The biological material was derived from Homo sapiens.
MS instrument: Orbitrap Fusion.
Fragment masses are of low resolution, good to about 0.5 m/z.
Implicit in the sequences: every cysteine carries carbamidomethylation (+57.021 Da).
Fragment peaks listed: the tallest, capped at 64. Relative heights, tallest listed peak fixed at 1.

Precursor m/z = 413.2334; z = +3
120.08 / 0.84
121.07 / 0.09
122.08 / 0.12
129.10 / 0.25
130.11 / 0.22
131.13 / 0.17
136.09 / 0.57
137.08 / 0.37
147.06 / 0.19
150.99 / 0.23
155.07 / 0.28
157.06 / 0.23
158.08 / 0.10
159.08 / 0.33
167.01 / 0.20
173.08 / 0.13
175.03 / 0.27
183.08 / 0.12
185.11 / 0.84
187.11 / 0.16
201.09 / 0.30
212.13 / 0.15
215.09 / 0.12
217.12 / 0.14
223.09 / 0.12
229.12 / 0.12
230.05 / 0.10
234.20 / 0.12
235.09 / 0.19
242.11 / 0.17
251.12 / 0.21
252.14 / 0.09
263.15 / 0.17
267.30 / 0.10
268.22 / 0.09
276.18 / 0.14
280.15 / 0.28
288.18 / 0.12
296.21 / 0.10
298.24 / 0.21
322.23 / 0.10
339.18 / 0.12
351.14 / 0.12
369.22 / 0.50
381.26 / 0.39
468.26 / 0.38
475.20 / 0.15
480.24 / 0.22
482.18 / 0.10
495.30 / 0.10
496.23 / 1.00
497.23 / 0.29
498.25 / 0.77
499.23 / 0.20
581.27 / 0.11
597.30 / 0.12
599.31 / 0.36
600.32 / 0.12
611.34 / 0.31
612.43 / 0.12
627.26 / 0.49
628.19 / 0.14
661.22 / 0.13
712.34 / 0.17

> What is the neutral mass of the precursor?
Mass (neutral) 1236.678 Da, computed as (m/z − 1.00728) × 3.

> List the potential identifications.
1) LR(+10)SEMIEAIR(+10), 0.99

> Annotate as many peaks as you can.
y1	185.11
b2-NH3	263.15
b2	280.15
y2	298.24
a3	339.18
y3	369.22
y4-H2O or y8++	480.24
b4	496.23
b4 M+1	497.23
y4	498.25
y4 M+1	499.23
y5	611.34
y5 M+1	612.43
b5	627.26
b5 M+1	628.19

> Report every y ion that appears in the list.
y1, y2, y3, y4 and y5.

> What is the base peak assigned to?
The ion b4 gives the peak at m/z 496.23; it corresponds to the first 4 residues (LRSE), charge 1+.

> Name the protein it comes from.
Pumilio homolog 3 (PUM3, Q15397), residues 343 to 352.